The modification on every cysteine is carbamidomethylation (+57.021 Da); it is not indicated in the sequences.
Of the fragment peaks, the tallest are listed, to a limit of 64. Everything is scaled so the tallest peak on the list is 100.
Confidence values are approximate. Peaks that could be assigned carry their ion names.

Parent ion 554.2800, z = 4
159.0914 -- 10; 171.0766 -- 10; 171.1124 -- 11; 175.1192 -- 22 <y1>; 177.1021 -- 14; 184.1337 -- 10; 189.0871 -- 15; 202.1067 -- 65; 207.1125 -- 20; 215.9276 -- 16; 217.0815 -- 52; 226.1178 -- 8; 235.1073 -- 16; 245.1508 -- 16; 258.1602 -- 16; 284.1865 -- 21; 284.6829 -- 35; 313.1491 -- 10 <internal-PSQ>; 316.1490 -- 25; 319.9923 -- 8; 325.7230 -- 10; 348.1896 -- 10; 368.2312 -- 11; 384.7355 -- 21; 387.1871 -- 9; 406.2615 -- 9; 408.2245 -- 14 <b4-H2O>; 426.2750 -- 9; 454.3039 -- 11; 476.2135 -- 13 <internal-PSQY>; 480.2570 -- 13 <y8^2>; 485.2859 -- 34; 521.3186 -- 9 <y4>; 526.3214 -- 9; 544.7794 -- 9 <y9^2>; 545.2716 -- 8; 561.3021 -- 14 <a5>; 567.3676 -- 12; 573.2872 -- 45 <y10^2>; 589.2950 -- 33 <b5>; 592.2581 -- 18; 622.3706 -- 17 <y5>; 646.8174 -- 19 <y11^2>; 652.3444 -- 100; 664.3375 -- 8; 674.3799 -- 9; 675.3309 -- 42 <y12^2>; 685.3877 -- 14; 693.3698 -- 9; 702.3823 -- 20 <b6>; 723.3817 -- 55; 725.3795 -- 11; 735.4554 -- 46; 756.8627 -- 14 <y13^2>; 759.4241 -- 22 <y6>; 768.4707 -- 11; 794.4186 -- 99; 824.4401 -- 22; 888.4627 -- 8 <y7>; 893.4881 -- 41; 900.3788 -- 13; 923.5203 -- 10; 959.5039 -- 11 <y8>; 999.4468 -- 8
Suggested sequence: LPSQYLYGFGEAEHTAFKR
Assignment confidence: 0.99
Modified residues: none | Precursor error: +0.2 ppm | Matched intensity: 25% | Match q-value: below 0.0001 | Protein: Sucrase-isomaltase, intestinal (Sis, F8VQM5) | Species: Mus musculus | Observed mass: 2213.091 Da | Order not fixed by the main ion series: L1-Y5, A16-K18

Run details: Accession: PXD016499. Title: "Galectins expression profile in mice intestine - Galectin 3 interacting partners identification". Taxon: Mus musculus. Experimental condition: strain: C57BL/6; material: jejunum enterocytes. Cleavage enzyme: trypsin. Fragmentation | HCD.